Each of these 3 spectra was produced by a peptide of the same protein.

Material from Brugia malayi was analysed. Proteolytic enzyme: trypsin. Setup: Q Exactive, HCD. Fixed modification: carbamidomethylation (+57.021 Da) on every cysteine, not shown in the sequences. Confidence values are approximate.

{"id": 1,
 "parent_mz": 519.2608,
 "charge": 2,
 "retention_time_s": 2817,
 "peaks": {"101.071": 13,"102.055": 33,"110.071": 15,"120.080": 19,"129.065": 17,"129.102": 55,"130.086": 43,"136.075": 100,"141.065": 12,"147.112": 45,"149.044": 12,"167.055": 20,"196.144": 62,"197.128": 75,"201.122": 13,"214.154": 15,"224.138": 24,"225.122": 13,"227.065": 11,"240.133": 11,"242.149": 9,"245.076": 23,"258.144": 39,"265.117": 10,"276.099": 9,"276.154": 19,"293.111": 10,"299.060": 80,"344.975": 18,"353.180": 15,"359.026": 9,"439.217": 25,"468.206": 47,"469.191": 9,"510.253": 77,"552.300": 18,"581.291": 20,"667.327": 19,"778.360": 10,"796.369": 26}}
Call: QLEDLYEK, probability 99%
Annotated peaks: 147.112 = y1 +K, 276.154 = y2 +E, 439.217 = y3 +Y, 552.300 = y4 +L, 667.327 = y5 +D, 796.369 = y6 +E, 242.149 = b2 +QL, 129.102 = y1-H2O, 130.086 = y1-NH3, 258.144 = y2-H2O, 778.360 = y6-H2O, 224.138 = b2-H2O, 225.122 = b2-NH3, 353.180 = b3-H2O, 468.206 = b4-H2O, 469.191 = b4-NH3, 581.291 = b5-H2O, 101.071 = a1, 214.154 = a2, 510.253 = p-H2O^2, 227.065 = int ED-H2O, 245.076 = int ED, 265.117 = int YE-CO, 293.111 = int YE, 102.055 = imm E, 136.075 = imm Y

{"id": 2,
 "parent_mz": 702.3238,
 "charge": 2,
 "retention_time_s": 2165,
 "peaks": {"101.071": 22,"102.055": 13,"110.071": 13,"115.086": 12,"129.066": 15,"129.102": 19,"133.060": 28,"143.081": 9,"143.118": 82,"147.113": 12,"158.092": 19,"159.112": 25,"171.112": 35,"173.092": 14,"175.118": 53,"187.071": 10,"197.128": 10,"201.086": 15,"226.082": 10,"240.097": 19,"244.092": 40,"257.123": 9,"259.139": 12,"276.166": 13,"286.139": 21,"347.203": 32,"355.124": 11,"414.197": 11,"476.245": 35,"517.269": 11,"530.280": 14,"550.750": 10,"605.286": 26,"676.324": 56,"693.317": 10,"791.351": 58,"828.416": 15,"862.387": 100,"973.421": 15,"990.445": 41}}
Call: GLDQQADAEEATR, probability 99%
Annotated peaks: 175.118 = y1 +R, 276.166 = y2 +T, 347.203 = y3 +A, 476.245 = y4 +E, 605.286 = y5 +E, 676.324 = y6 +A, 791.351 = y7 +D, 862.387 = y8 +A, 990.445 = y9 +Q, 171.112 = b2 +GL, 286.139 = b3 +D, 414.197 = b4 +Q, 158.092 = y1-NH3, 259.139 = y2-NH3, 973.421 = y9-NH3, 550.750 = y10-H2O^2, 143.118 = a2, 693.317 = p-H2O^2, 173.092 = int AT, 187.071 = int AD, 201.086 = int AE, 244.092 = int DQ, 257.123 = int QQ, 101.071 = imm Q, 102.055 = imm E

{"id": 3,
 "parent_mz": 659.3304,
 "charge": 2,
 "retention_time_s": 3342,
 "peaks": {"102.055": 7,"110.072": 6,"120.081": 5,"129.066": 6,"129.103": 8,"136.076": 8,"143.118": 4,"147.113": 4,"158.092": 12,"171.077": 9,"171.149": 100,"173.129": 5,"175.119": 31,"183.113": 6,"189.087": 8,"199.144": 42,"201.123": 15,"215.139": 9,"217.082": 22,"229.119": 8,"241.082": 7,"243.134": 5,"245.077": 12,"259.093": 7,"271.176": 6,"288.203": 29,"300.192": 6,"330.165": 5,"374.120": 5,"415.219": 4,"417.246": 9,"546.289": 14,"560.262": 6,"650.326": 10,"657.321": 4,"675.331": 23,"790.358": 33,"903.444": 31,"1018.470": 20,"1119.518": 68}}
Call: VVTDLDEEEIR, probability 99%
Annotated peaks: 175.119 = y1 +R, 288.203 = y2 +I, 417.246 = y3 +E, 546.289 = y4 +E, 675.331 = y5 +E, 790.358 = y6 +D, 903.444 = y7 +L, 1018.470 = y8 +D, 1119.518 = y9 +T, 560.262 = y9^2, 199.144 = b2 +VV, 300.192 = b3 +T, 415.219 = b4 +D, 158.092 = y1-NH3, 271.176 = y2-NH3, 657.321 = y5-H2O, 171.149 = a2, 650.326 = p-H2O^2, 173.129 = int VT-CO, 183.113 = int VT-H2O, 189.087 = int TD-CO, 201.123 = int VT, 215.139 = int EI-CO, 217.082 = int TD, 229.119 = int DL, 241.082 = int EE-H2O, 243.134 = int EI, 245.077 = int DE, 259.093 = int EE, 330.165 = int TDL, 374.120 = int DEE, 102.055 = imm E

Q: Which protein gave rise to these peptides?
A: Eukaryotic translation initiation factor 2 subunit 1 (bma-eif-2alpha, A0A0H5S325).

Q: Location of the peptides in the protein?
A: QLEDLYEK (125-132), VVTDLDEEEIR (275-285), GLDQQADAEEATR (314-326).

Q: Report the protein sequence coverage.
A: 32 of its 339 residues (9%).